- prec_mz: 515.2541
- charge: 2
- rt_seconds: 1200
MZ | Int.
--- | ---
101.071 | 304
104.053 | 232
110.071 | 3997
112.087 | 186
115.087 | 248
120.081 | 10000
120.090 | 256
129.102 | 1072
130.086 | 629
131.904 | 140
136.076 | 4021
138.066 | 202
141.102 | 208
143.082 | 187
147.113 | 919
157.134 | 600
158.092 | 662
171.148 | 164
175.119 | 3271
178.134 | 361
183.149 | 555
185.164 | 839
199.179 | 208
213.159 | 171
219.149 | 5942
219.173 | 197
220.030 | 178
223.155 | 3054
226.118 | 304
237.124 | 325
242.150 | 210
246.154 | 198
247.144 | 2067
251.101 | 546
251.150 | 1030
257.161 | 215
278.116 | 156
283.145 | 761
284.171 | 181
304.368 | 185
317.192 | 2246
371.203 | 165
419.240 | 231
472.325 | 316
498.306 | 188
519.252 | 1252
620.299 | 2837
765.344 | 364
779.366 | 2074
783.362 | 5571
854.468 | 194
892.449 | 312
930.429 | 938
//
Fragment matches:
Imm-R-NH3	112.087
int(AA-CO)	115.087
Imm-F	120.081
Imm-Y	136.076
int(AA)	143.082
y1-NH3	158.092
y1	175.119
a2	219.149
y2	246.154
b2	247.144
y3	317.192
y5	519.252
y6	620.299
y7-H2O	765.344
y7	783.362
y8	930.429
Proposed peptides: {"VFYTSDAAR": 0.99}
Monoisotopic mass: 1028.4927 Da | Error: +0.9 ppm | Explained intensity: 65% | Bond coverage: 7 of 8 | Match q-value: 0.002 | Precursor neutral mass: 1028.494 Da

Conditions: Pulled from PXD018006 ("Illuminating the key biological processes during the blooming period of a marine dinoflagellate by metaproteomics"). Biological source: Prorocentrum donghaiense. Experimental condition: material: cells (field phytoplankton); setting: coastal sea, dinoflagellate bloom area; extract: tryptic peptides, high-pH reversed-phase fraction. Enzyme used for proteolysis: trypsin. Spectra were acquired by HCD fragmentation; the instrument was Q Exactive HF.